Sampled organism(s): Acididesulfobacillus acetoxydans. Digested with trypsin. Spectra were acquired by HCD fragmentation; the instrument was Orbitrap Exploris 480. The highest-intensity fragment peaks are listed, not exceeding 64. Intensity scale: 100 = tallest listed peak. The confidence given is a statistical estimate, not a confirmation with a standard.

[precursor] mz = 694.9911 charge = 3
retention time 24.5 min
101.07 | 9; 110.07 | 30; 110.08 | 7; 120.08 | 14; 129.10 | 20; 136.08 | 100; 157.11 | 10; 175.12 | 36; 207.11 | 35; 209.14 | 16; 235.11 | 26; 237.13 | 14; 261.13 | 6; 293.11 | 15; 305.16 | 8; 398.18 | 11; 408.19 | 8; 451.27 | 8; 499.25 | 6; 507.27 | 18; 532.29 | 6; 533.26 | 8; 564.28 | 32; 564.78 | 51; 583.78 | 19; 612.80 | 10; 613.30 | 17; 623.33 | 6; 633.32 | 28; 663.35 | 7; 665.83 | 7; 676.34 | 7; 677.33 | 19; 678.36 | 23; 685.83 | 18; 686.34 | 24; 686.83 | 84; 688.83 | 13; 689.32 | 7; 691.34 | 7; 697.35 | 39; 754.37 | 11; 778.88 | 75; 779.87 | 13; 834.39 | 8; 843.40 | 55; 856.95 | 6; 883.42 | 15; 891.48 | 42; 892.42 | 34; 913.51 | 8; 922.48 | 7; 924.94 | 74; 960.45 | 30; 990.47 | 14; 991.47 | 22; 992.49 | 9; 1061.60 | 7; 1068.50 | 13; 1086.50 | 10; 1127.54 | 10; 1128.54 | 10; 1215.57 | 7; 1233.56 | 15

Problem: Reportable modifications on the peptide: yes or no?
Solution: No, nothing to report.

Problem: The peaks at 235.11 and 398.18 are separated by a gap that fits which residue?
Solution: The gap equals 163.07 and corresponds to tyrosine (Y), which has a residue mass of 163.06.

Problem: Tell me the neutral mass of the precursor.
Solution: That works out to 2081.951 Da: (m/z − 1.00728) × 3.

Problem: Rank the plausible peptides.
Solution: YAYEYQVTGEAFSGGERR
Confidence in the match: 99%
Close rivals: n/a

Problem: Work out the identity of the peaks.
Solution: 136.08 is immonium Y, 778.88 is y14^2, 924.94 is y16^2, 843.40 is y15^2, 697.35 is y13^2, 175.12 is y1, 207.11 is a2, 960.45 is y17^2, 633.32 is y12^2, 235.11 is b2, 991.47 is y9-NH3, 583.78 is y11^2, 293.11 is int. YE, 120.08 is immonium F, 990.47 is y9-H2O, 688.83 is y13-NH3^2, 398.18 is b3, 157.11 is y1-H2O, 101.07 is immonium Q, 834.39 is y15-H2O^2, 533.26 is y10^2, 689.32 is precursor-NH3^3
Likely interfering peptide: RFYGVMEGQFR [z=2] - 507.27 is y4, 623.33 is b5, 754.37 is b6, 883.42 is b7, 1068.50 is b9, 1215.57 is b10